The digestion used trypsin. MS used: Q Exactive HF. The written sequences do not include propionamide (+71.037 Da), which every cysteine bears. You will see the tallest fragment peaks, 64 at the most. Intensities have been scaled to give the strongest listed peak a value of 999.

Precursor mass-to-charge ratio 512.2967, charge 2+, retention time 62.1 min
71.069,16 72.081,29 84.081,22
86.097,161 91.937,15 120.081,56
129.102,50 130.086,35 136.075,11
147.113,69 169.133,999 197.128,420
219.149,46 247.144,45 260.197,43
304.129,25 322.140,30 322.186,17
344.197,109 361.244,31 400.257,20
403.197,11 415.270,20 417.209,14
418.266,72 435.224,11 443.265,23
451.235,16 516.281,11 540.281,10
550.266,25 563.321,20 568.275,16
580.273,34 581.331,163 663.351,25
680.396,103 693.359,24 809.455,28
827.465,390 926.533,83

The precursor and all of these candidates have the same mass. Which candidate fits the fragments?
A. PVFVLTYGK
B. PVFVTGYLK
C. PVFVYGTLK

The answer is C, PVFVYGTLK. Matched b and y ions stand at 8 for A, 9 for B and 12 for C.

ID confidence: almost certain, 99%
Peak labels:
* 72.081 = immonium V
* 84.081 = immonium K-17
* 86.097 = immonium L/I
* 120.081 = immonium F
* 129.102 = y1-18
* 130.086 = y1-17
* 136.075 = immonium Y
* 147.113 = y1
* 169.133 = a2
* 197.128 = b2
* 219.149 = int. VF-28
* 247.144 = int. VF
* 260.197 = y2
* 304.129 = int. YGT-18
* 322.140 = int. YGT
* 344.197 = b3
* 361.244 = y3
* 400.257 = y4-18
* 415.270 = a4
* 418.266 = y4
* 435.224 = int. YGTL
* 443.265 = b4
* 563.321 = y5-18
* 581.331 = y5
* 663.351 = b6
* 680.396 = y6
* 809.455 = y7-18
* 827.465 = y7
* 926.533 = y8